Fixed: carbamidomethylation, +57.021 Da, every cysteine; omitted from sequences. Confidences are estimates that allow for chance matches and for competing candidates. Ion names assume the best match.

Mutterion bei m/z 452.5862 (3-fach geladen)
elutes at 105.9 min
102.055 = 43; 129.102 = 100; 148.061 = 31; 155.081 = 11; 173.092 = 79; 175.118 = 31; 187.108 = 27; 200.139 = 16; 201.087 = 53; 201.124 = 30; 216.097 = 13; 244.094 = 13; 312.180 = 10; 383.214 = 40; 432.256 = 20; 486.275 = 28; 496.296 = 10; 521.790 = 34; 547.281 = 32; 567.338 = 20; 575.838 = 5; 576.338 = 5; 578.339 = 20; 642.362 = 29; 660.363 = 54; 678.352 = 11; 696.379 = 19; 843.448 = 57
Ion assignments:
175.12: y1
312.18: y2
383.21: y3
496.30: y4
567.34: y5
696.38: y6
843.45: y7
486.28: y8 2+
521.79: y9 2+
578.34: y10 2+
201.09: b2
660.36: b6
642.36: b6-H2O
173.09: a2
200.14: AK internal
102.06: imm. E
Hits:
- AEIAKFEALAHR (prob. 0.99)
Chemical formula: C61H98N18O17 | Precursor error: +0.8 ppm | Explained intensity: 65% | Protein match: Ubiquinone biosynthesis O-methyltransferase (ubiG, Q88M10) | Position in protein: 7-18 | Protein's organism: Pseudomonas putida | Precursor neutral mass: 1354.737 Da | Stretches of unproven order: A1-E2

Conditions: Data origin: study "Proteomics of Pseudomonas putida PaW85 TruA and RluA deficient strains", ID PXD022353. The material is from Pseudomonas putida KT2440. Conditions of this sample: strain: PaW85 (KT2440 isogenic); material: whole cells; genotype: wild type; medium: M9 glucose + casamino acids; time: mid-log phase. Peptides were generated by digestion with trypsin. The instrument in this experiment was LTQ Orbitrap XL.